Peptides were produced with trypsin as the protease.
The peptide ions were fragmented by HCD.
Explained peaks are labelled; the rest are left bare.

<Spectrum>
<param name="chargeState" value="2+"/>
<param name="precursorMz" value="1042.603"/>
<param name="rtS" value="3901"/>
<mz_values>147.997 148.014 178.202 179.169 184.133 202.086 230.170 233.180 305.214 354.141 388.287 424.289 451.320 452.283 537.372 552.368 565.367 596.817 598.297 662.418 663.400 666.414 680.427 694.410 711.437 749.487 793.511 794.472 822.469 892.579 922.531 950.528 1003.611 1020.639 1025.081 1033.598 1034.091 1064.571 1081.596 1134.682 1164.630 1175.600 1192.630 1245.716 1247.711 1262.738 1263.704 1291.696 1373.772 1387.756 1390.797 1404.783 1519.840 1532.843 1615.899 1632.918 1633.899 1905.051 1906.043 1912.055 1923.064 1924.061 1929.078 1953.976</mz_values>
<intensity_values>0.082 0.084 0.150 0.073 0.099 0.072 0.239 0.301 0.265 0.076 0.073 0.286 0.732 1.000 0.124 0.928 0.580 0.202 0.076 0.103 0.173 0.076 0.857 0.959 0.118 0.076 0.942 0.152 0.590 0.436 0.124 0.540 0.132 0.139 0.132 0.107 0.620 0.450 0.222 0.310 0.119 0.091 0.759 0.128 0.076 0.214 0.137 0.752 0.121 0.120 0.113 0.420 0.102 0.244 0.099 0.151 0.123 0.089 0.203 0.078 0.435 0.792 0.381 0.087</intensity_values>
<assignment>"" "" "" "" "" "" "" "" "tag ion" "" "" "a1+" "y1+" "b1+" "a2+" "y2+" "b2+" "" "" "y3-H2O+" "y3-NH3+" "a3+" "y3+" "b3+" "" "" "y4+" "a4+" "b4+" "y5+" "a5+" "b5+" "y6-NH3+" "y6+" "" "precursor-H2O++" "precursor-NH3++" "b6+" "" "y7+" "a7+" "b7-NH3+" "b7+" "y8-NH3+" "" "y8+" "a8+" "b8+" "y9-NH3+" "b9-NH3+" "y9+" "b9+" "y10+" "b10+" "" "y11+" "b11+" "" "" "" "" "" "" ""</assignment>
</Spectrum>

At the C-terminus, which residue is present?
K, that is, lysine.

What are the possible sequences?
(tmtpro)-FLEQQNQVLQTK(tmtpro)
Reliability: high
Alternatives: -

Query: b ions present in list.
b1, b2, b3, b4, b5, b6, b7, b8, b9, b10 and b11.

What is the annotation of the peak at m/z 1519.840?
m/z 1519.840 represents y10+, namely the last 10 residues (EQQNQVLQTK), charge 1+.